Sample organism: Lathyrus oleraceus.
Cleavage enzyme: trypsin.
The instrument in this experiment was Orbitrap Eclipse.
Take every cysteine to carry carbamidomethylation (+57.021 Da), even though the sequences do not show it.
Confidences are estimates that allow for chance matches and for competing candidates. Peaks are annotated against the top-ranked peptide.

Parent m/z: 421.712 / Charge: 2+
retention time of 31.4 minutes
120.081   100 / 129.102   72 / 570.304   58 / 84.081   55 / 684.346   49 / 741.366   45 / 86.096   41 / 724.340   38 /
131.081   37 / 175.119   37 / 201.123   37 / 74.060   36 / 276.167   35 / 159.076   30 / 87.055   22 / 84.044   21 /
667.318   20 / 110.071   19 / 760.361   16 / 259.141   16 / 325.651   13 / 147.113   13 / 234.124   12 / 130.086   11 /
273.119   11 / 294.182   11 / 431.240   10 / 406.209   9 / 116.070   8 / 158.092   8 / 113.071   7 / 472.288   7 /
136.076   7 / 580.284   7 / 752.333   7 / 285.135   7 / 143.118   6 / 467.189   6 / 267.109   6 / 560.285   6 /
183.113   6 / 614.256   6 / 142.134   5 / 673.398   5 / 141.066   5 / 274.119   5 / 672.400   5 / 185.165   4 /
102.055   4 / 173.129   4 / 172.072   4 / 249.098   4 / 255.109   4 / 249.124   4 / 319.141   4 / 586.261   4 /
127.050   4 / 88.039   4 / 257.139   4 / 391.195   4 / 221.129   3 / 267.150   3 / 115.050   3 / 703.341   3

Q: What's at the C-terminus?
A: R, that is, arginine.

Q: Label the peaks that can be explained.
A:
y1+ +R	175.119
y2+ +T	276.167
y4+ +FF	570.304
y5+ +N	684.346
y6+ +G	741.366
b2+ +TG	159.076
b3+ +N	273.119
y1-NH3+	158.092
y2-NH3+	259.141
y3-NH3+	406.209
y5-NH3+	667.318
y6-NH3+	724.340
b2-H2O+	141.066
b3-H2O+	255.109
a1+	74.060
a2+	131.081
internal GN	172.072
internal FT-CO	221.129
internal FT	249.124
internal GNF	319.141
imm. N	87.055
imm. F	120.081

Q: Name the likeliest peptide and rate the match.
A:
1. TGNFFTR	confident

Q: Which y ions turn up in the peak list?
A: y1, y2, y4, y5 and y6.

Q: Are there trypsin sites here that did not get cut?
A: No missed cleavages.